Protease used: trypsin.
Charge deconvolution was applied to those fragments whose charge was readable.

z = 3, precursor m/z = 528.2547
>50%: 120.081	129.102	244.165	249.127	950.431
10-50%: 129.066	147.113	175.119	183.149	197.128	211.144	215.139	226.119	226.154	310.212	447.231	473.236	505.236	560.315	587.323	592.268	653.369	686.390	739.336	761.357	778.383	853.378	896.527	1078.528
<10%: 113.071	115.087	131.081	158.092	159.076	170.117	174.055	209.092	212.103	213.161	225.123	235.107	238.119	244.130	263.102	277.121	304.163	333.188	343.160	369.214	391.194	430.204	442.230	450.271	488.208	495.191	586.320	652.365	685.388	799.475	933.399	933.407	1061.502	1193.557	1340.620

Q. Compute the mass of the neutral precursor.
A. Subtract 1.00728 from the m/z and multiply the result by 3: 1581.742 Da.

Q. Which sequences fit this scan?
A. {"EIFDKPNFSNSER": "99%"}

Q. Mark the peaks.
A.
- y1, 175.12
- y2, 304.16
- y3, 391.19
- y5, 592.27
- y6, 739.34
- y7, 853.38
- y8, 950.43
- y10, 1193.56
- y11, 1340.62
- b4, 505.24
- b9, 1078.53
- y1-NH3, 158.09
- y4-NH3, 488.21
- y8-NH3, 933.41
- b2-H2O, 225.12
- b9-NH3, 1061.50
- a2, 215.14
- imm. F, 120.08

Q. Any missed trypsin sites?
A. None.

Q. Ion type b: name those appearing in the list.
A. b4 and b9.